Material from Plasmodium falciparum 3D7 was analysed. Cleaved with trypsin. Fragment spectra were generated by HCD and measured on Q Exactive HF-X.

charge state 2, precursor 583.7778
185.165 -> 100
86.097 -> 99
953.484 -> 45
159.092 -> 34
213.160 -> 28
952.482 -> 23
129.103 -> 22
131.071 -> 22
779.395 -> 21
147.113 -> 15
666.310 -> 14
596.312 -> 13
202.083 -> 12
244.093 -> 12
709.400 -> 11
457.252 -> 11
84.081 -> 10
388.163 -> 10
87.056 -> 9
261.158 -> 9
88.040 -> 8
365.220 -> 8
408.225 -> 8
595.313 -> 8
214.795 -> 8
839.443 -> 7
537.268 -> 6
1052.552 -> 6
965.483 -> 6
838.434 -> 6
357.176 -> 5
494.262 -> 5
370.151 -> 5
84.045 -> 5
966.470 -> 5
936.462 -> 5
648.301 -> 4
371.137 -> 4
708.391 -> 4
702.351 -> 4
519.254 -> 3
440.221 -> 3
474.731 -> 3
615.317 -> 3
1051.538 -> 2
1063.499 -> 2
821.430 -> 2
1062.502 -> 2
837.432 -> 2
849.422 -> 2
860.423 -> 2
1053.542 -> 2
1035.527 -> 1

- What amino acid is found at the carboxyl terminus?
  Lysine, written K.

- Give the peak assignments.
  y1 +K at 147.113, y2 +N at 261.158, y3 +F at 408.225, y4 +E at 537.268, y5 +E at 666.310, y6 +I at 779.395, y7 +W at 965.483, b2 +NS at 202.083, b3 +W at 388.163, y1-H2O at 129.103, y4-H2O at 519.254, y5-H2O at 648.301, y7-NH3 2+ at 474.731, b3-H2O at 370.151, b3-NH3 at 371.137, a1 at 87.056, imm(E-H2O) at 84.045, imm(K-NH3) at 84.081, imm(L/I) at 86.097, imm(W) at 159.092

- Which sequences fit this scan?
    NSWIEEFNK (near certain, 99%)